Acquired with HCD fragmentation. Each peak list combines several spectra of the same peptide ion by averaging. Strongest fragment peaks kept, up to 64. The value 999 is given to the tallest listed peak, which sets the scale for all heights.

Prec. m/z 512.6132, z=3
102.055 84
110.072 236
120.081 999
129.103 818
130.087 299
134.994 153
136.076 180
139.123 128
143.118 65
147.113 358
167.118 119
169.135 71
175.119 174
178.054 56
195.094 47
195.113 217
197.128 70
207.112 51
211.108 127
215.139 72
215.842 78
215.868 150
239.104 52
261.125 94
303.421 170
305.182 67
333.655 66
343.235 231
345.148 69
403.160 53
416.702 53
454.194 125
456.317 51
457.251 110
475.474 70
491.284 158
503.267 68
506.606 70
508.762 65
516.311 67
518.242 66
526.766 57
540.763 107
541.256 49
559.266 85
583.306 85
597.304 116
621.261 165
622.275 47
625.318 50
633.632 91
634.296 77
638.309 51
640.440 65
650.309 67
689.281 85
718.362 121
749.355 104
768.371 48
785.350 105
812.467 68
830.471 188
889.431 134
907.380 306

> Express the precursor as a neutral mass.
1534.818 Da, i.e. (m/z − 1.00728) × 3.

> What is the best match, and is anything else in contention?
YRDADKM(ox)ALIPVK, 0.99

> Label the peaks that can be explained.
- y1-H2O, 129.103
- y1-NH3, 130.087
- Y immonium, 136.076
- y1, 147.113
- y3, 343.235
- y4, 456.317
- p-CH4SO+++, 491.284
- p-H2O+++, 506.606
- b9++, 540.763
- b9++ isotope, 541.256
- b10++, 597.304
- b5, 621.261
- b5 isotope, 622.275
- y6, 640.440
- b6, 749.355

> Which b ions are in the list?
b5, b6, b9 and b10.

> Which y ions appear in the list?
y1, y3, y4 and y6.

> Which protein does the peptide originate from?
Lipoyl synthase (lipA, P60716), residues 13 to 25.